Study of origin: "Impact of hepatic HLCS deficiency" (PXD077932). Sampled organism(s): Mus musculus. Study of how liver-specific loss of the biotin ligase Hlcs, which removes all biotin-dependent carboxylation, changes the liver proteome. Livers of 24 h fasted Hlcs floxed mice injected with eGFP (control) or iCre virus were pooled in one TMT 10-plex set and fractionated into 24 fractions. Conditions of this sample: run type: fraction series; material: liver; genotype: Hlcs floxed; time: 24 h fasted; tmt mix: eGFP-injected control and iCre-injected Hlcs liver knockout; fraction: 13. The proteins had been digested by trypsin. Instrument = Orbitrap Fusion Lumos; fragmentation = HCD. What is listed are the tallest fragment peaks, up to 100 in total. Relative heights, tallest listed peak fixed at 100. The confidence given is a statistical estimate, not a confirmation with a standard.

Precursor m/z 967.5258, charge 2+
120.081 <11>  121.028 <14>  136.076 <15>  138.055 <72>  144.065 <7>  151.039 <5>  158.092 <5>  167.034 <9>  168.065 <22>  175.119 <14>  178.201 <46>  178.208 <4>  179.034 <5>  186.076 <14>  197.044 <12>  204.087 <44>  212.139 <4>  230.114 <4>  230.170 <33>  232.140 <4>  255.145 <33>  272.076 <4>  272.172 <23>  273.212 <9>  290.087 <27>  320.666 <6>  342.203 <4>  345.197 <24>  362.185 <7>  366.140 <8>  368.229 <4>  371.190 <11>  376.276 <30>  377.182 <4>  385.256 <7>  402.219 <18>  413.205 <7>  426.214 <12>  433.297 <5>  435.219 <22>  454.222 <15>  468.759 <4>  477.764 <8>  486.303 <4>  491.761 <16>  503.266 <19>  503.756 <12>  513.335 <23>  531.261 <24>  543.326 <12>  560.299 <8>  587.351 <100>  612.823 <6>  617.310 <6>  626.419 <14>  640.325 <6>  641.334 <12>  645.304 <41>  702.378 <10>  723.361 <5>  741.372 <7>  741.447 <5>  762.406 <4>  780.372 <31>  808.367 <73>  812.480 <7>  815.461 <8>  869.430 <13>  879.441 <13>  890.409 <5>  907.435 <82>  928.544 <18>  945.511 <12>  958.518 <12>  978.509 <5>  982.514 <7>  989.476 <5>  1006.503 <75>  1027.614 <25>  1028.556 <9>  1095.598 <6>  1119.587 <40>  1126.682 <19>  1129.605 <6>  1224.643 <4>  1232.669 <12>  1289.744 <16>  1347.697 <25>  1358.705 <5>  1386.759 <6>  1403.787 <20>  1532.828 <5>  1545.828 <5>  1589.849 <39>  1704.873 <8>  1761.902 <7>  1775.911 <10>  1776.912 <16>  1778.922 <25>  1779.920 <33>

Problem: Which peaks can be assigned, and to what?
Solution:
m/z 175.119: y1 +R
m/z 272.172: y2 +P
m/z 385.256: y3 +L
m/z 486.303: y4 +T
m/z 587.351: y5 +T
m/z 702.378: y6 +D
m/z 815.461: y7 +L
m/z 928.544: y8 +L
m/z 1027.614: y9 +V
m/z 1126.682: y10 +V
m/z 1289.744: y11 +Y
m/z 1403.787: y12 +N
m/z 1532.828: y13 +E
m/z 1589.849: y14 +G
m/z 345.197: b1 +(+229.16)-D
m/z 402.219: b2 +G
m/z 531.261: b3 +E
m/z 645.304: b4 +N
m/z 808.367: b5 +Y
m/z 907.435: b6 +V
m/z 1006.503: b7 +V
m/z 1119.587: b8 +L
m/z 1232.669: b9 +L
m/z 1347.697: b10 +D
m/z 158.092: y1-NH3
m/z 255.145: y2-NH3
m/z 368.229: y3-NH3
m/z 1386.759: y12-NH3
m/z 890.409: b6-NH3
m/z 989.476: b7-NH3
m/z 503.266: a3
m/z 617.310: a4
m/z 780.372: a5
m/z 879.441: a6
m/z 978.509: a7
m/z 958.518: parent-H2O 2+
m/z 342.203: internal LLD
m/z 377.182: internal NYV
m/z 136.076: imm(Y)
m/z 230.170: cleaved tag

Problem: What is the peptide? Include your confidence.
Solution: (+229.16)-DGENYVVLLDTTLPR
Confidence in the match: very strong, 99%
Other contenders: none found

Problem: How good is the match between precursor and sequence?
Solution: With a calculated m/z of 967.5253, the error comes to +0.6 ppm.

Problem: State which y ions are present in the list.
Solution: y1, y2, y3, y4, y5, y6, y7, y8, y9, y10, y11, y12, y13 and y14.

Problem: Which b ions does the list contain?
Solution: b1, b2, b3, b4, b5, b6, b7, b8, b9 and b10.

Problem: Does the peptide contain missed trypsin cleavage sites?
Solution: Count: 0.